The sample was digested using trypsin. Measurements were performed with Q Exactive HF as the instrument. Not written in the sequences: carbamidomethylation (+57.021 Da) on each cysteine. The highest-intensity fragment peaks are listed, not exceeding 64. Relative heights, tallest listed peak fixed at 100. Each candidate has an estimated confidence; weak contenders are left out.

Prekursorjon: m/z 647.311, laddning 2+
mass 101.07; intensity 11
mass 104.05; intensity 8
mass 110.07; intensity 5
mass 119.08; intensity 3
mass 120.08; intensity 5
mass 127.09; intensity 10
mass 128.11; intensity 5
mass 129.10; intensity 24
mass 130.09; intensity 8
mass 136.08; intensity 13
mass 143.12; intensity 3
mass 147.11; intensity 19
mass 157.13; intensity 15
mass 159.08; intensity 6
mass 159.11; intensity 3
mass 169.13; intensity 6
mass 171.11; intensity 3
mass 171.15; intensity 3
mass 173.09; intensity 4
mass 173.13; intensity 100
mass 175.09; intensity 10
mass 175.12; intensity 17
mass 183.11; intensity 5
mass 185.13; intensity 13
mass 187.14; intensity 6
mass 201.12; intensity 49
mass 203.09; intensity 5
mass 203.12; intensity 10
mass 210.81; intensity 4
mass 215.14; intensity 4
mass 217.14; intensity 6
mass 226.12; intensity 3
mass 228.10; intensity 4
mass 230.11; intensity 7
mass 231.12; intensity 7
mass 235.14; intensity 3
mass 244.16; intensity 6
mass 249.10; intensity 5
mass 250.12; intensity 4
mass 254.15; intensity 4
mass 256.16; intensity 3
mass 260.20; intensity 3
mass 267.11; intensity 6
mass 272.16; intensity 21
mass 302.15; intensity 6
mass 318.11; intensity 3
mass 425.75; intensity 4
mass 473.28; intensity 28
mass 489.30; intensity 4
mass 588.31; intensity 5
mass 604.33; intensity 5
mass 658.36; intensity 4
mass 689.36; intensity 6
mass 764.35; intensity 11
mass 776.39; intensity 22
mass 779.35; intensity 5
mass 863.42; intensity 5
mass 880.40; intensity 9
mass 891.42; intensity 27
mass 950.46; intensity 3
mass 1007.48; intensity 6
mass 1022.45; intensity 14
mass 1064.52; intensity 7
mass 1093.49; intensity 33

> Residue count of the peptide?
The peptide is 12 residues long.

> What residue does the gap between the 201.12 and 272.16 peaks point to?
Taking the difference yields 71.04, in agreement with alanine (A), residue mass 71.04.

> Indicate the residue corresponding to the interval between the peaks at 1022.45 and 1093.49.
The spacing comes out at 71.04. That corresponds to alanine (A), residue mass 71.04.

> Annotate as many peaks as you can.
175.12 is y1 +R | 473.28 is y4 +GLQ | 588.31 is y5 +D | 689.36 is y6 +T | 776.39 is y7 +S | 891.42 is y8 +D | 1022.45 is y9 +M | 1093.49 is y10 +A | 201.12 is b2 +TV | 272.16 is b3 +A | 183.11 is b2-18 | 254.15 is b3-18 | 173.13 is a2 | 244.16 is a3 | 143.12 is internal VA-28 | 171.11 is internal VA | 175.09 is internal AM-28 | 203.09 is internal AM | 302.15 is internal VAM | 318.11 is internal AMD | 101.07 is imm. Q | 104.05 is imm. M

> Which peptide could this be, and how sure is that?
TVAMDSTDGLQR
Probability: 0.99

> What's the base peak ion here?
m/z 173.13: a2, the first 2 residues (TV), charge 1+, minus CO.